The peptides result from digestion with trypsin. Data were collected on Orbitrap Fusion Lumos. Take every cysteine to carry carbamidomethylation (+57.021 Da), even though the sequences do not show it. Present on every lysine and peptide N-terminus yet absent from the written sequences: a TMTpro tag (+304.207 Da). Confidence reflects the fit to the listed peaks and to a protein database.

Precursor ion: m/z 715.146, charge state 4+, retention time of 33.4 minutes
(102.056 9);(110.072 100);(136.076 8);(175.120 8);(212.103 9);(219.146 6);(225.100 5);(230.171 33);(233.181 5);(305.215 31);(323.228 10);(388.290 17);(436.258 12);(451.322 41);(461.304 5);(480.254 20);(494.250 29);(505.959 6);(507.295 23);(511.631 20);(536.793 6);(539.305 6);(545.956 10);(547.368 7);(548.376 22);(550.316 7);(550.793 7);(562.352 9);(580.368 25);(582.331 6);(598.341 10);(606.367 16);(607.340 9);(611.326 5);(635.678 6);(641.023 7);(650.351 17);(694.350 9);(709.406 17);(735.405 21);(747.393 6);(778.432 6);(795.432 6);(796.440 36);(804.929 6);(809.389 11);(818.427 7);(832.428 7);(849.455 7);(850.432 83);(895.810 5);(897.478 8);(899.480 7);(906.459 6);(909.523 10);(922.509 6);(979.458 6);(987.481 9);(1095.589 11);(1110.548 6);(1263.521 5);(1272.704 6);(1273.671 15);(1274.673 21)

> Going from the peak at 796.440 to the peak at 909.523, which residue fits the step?
The gap comes to 113.083. The residue that fits is leucine or isoleucine (L/I), residue mass 113.084.

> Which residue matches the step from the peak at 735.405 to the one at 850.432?
The gap is 115.027, which matches aspartate (D), residue mass 115.027.

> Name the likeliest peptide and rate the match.
1. MAVEDHLKTEGELSEEK [99%]

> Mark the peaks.
102.06 (imm. E), 110.07 (imm. H), 305.22 (tag ion), 436.26 (b1), 451.32 (y1), 494.25 (b6(2+)), 507.30 (b2), 511.63 (b8(3+)), 550.79 (b7(2+)), 562.35 (y2-H2O), 580.37 (y2), 606.37 (b3), 607.34 (b11(3+)), 650.35 (b12(3+)), 709.41 (y3), 735.41 (b4), 778.43 (y4-H2O), 796.44 (y4), 832.43 (b5-H2O), 850.43 (b5), 909.52 (y5), 1095.59 (y7)

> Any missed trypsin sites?
The number of missed sites is 1: after K8.

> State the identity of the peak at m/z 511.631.
m/z 511.631 is due to b8(3+), that is, the first 8 residues (MAVEDHLK), charge 3+.

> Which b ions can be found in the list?
b1, b2, b3, b4, b5, b6, b7, b8, b11 and b12.